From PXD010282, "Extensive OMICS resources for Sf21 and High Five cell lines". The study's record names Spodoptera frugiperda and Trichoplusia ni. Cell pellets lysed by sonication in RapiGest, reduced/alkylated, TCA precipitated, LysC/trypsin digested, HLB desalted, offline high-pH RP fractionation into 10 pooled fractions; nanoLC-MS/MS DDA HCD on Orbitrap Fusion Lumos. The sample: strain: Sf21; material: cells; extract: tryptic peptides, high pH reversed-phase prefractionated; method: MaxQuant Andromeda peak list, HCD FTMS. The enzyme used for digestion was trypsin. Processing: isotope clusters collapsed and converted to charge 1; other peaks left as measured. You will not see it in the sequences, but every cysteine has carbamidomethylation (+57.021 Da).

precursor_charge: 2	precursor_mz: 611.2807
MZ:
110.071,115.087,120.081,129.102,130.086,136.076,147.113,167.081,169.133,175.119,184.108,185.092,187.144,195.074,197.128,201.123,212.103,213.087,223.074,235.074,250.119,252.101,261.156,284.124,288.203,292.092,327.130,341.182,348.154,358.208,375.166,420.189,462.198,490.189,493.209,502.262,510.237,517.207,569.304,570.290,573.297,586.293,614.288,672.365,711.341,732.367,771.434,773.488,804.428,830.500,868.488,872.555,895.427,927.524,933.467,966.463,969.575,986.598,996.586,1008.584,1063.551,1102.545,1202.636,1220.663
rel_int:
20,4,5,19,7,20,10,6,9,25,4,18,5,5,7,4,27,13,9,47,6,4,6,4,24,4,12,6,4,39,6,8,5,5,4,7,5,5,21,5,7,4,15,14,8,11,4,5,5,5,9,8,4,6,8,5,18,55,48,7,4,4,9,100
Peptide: DPNYYPNPNK
Estimated confidence: high, 99%
Formula: C55H76N14O18
Intensity explained: 26%
Backbone bonds with an ion: 7 of 9
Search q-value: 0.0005
Residues whose order the peaks leave open: D1-P2, P6-N7
Assignments:
ion	m/z
y3	358.208
y5	569.304
immonium Y	136.076
y1-18	129.102
a2	185.092
b2	213.087
b3	327.130
y6	732.367
y1	147.113
y1-17	130.086
int PNY	375.166
y3-17	341.182
y2	261.156
b2-18	195.074
a4	462.198
b4	490.189
y7	895.427